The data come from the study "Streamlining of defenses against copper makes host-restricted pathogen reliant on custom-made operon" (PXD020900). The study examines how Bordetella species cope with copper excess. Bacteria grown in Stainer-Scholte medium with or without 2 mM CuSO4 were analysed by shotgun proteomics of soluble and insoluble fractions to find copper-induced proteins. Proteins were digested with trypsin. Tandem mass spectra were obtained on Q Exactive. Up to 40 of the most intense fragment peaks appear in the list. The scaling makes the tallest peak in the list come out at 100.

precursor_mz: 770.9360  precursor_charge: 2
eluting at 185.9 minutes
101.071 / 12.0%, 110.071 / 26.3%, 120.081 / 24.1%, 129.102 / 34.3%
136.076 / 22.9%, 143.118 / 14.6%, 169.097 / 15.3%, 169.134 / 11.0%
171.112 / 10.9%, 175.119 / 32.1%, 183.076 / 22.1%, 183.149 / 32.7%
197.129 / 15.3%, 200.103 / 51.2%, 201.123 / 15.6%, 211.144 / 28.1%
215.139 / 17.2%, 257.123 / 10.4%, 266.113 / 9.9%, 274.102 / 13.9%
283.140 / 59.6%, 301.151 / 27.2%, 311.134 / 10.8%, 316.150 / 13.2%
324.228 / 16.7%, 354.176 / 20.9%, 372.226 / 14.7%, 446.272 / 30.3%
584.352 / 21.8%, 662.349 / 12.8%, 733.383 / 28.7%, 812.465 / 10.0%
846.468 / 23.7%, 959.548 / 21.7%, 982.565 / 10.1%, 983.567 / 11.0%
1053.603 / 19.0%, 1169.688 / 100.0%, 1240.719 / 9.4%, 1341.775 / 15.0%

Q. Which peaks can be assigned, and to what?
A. [(101.071, "imm Q"), (169.097, "internal AP"), (175.119, "y1"), (183.076, "b2-NH3"), (183.149, "internal PI-CO"), (200.103, "b2"), (201.123, "internal LS"), (211.144, "internal PI"), (283.140, "b3-H2O"), (301.151, "b3"), (316.150, "internal DLS"), (324.228, "internal PIL"), (354.176, "b4-H2O"), (446.272, "y4"), (662.349, "y6"), (733.383, "y7"), (846.468, "y8"), (959.548, "y9"), (1169.688, "y11"), (1240.719, "y12"), (1341.775, "y13")]

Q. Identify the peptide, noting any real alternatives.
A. {"AQTAPILLATDLSAR": 0.99}

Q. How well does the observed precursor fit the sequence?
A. Since the calculated m/z is 770.9383, the error works out to -3.0 ppm.

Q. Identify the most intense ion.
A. mz=1169.688; ion=y11; description=the last 11 residues (PILLATDLSAR), charge 1+

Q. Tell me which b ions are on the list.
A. b2 and b3.

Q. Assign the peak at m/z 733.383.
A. The signal at m/z 733.383 corresponds to y7, namely the last 7 residues (ATDLSAR), charge 1+.